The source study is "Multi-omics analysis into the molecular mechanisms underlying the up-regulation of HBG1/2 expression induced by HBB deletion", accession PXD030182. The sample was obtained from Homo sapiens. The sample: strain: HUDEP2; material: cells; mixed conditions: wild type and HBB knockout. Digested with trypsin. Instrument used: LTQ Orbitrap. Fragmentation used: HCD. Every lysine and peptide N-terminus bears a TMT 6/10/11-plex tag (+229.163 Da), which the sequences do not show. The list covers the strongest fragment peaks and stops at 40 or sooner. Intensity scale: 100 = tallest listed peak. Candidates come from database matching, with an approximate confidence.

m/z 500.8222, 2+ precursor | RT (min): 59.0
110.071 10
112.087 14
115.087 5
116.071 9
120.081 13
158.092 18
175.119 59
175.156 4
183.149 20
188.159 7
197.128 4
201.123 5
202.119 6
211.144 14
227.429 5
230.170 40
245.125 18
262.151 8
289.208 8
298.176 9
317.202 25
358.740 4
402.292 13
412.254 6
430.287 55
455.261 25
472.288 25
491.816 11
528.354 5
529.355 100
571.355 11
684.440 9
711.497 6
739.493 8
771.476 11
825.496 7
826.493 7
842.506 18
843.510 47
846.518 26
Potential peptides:
  SIVPISR (95%)
Mods: only the fixed ones
Calculated monoisotopic mass: 999.6280 Da
Species: Homo sapiens
Measured neutral mass: 999.630 Da
Order taken from the database: P4-I5
Fragment matches:
112.087	Imm-R-NH3
158.092	y1-NH3
175.119	y1
183.149	int(PI-CO)
197.128	int(VP)
201.123	int(IS)
211.144	int(PI)
230.170	intact tag
245.125	y2-NH3
262.151	y2
289.208	a1
298.176	int(PIS)
317.202	b1
402.292	a2
430.287	b2
455.261	y4-NH3
472.288	y4
491.816	p-H2O^2
529.355	b3
571.355	y5
684.440	y6
711.497	a5
739.493	b5